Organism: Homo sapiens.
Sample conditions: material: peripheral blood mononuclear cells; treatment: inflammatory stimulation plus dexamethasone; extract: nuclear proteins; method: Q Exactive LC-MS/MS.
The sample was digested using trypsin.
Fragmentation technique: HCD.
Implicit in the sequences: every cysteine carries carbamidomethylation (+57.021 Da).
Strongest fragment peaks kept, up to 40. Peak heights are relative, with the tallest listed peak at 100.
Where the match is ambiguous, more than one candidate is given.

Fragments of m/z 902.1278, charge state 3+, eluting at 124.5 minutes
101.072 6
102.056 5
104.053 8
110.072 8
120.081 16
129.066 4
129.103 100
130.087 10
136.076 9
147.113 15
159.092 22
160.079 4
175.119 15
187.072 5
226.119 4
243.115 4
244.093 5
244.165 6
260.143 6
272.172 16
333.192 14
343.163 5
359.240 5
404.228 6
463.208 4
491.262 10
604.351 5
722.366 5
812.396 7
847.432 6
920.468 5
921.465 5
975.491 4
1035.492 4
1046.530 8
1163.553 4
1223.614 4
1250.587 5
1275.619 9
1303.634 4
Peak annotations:
  129.103 y1-H2O
  159.092 imm. W
  147.113 y1
  333.192 y2
  130.087 y1-NH3
  491.262 y4
  1046.530 y9
  104.053 imm. M
  101.072 imm. Q
  847.432 y7
  260.143 b2
  404.228 y3
  920.468 b16-H2O++
  604.351 y5
  102.056 imm. E
  975.491 y8
  243.115 b2-NH3
  1303.634 y11
Peptide call: MKGELEQTKDKLEQAQNELSAWK (prob. 0.90)
Modifications: none
Formula: C116H190N32O40S
Calculated monoisotopic mass: 2703.3538 Da
Mass error: +2.9 ppm
Matched intensity: 61%
From protein: Pre-mRNA-splicing regulator WTAP (WTAP, Q15007)
Position in protein: 124-146
Taxon: Homo sapiens
Order not shown by the fragments: M1-K2, G3-L12, E13-Q14, N17-E18